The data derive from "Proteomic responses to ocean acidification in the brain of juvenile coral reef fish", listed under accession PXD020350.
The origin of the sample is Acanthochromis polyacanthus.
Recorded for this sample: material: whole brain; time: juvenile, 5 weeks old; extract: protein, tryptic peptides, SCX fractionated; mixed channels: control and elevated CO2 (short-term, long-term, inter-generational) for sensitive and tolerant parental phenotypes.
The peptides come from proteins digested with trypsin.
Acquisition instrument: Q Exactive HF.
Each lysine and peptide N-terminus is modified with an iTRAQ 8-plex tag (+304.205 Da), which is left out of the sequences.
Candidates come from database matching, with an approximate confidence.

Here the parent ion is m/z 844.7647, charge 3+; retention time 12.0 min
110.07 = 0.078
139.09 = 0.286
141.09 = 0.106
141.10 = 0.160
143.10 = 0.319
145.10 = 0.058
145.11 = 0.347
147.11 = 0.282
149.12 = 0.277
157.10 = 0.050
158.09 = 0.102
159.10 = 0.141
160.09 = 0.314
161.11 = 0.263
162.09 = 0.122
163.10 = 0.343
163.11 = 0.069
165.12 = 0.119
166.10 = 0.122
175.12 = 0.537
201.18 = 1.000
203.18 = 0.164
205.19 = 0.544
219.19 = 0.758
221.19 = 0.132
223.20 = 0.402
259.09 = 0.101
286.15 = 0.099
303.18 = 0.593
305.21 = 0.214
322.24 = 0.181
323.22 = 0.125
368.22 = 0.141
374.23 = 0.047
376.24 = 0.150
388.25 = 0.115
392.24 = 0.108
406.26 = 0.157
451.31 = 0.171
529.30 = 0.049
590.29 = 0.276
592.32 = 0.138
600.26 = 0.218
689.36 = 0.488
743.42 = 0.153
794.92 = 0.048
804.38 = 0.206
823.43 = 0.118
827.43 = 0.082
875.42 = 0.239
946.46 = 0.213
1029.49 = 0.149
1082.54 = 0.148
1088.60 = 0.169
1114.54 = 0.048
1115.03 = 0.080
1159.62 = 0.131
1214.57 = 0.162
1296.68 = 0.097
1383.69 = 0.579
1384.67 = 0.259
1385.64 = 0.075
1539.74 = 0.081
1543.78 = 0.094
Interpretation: TGEKTEGQM[Oxidation]AADVSAEQR - 99%
Mods: oxidation on M9 | Monoisotopic mass: 2531.2747 Da | Error: -1.0 ppm | Order taken from the database: G2-E3, K4-M9, S14-E16
Fragment ions: y1 175.12; y2 303.18; y5 590.29; y6 689.36; y7 804.38; y8 875.42; y9 946.46; b1 406.26; b3 592.32; y1-NH3 158.09; y2-NH3 286.15; y10-CH4SO 1029.49; y12-CH4SO 1214.57; parent-CH4SO+++ 823.43; cleaved tag 305.21